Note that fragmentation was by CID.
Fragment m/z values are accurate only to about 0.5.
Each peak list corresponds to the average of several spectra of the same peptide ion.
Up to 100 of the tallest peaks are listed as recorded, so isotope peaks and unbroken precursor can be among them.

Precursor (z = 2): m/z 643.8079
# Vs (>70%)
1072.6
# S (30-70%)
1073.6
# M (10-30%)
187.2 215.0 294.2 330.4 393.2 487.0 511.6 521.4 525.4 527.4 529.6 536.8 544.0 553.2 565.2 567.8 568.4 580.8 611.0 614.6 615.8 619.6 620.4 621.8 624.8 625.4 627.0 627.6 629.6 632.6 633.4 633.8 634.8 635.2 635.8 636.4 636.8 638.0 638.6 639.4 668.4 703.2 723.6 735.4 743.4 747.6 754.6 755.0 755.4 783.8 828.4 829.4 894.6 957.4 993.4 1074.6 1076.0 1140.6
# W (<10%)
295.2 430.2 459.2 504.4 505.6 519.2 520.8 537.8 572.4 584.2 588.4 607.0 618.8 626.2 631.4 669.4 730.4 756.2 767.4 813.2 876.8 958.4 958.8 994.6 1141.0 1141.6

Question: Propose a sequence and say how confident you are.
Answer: TLDEC(cam)FQVFK
P(correct): 99%
Other possibilities: none in contention

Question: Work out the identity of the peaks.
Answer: 294.2 is y2; 393.2 is y3; 521.4 is y4; 668.4 is y5; 828.4 is y6; 957.4 is y7; 1072.6 is y8; 536.8 is y8^2+; 215.0 is b2; 330.4 is b3; 459.2 is b4; 894.6 is b7; 993.4 is b8; 1140.6 is b9; 504.4 is y4-NH3; 187.2 is a2; 634.8 is precursor-H2O^2+; 958.4 is y7 M+1; 994.6 is b8 M+1; 1073.6 is y8 M+1